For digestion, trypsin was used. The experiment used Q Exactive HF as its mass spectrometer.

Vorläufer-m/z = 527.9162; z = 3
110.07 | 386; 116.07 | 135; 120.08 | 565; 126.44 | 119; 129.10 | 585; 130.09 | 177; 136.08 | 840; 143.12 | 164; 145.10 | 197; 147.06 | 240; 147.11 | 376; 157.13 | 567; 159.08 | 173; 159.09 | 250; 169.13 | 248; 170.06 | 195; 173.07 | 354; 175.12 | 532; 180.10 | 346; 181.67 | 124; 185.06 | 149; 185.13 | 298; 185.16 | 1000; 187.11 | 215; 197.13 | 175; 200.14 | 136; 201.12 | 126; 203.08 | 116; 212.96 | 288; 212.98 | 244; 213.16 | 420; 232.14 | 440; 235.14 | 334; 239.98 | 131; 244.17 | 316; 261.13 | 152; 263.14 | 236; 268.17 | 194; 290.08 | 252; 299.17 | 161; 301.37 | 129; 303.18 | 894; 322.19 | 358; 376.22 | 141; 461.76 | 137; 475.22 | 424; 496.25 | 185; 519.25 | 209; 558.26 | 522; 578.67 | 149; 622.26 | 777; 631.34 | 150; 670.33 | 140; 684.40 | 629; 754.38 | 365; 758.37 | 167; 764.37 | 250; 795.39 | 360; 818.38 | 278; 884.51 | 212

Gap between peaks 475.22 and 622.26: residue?
Gap 147.04: methionine (M) with oxidation, residue mass 147.04.

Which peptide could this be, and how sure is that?
LVYVC(+71.04)DPVM(+15.99)GDQR (prob. 99%)

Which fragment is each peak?
y1 (175.12), y2 (303.18), y4 (475.22), y5 (622.26), y7 (818.38), b2 (213.16), b3 (376.22), b6 (764.37), y5-64 (558.26), y7-64 (754.38), a2 (185.16), Imm-Y (136.08)

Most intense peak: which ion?
m/z 185.16 is a2: the first 2 residues (LV), charge 1+, minus CO.

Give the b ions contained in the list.
b2, b3 and b6.

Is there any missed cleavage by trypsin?
Zero.